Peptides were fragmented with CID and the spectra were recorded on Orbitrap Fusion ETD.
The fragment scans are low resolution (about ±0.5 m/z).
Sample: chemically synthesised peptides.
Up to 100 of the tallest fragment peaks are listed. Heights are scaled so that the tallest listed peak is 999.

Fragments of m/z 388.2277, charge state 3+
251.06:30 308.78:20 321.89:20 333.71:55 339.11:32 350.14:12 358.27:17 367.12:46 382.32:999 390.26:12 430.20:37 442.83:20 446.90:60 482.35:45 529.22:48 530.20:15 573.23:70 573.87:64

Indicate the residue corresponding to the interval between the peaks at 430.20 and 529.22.
Measured gap 99.02 versus residue mass 99.07: a match to valine (V).

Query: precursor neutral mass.
Neutral mass = 3 × (m/z − 1.00728) = 1161.661 Da.

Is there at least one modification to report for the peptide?
No modification to report.

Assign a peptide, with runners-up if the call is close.
QAALLHVSAPR
Estimated probability: 0.99

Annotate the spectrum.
{"333.71": "y6++", "382.32": "precursor-H2O+++", "430.20": "y4", "482.35": "y9++", "529.22": "y5", "530.20": "y5 iso1"}

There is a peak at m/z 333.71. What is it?
Peak at m/z 333.71, assigned y6++: the last 6 residues (HVSAPR), charge 2+.

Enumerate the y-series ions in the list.
y4, y5, y6 and y9.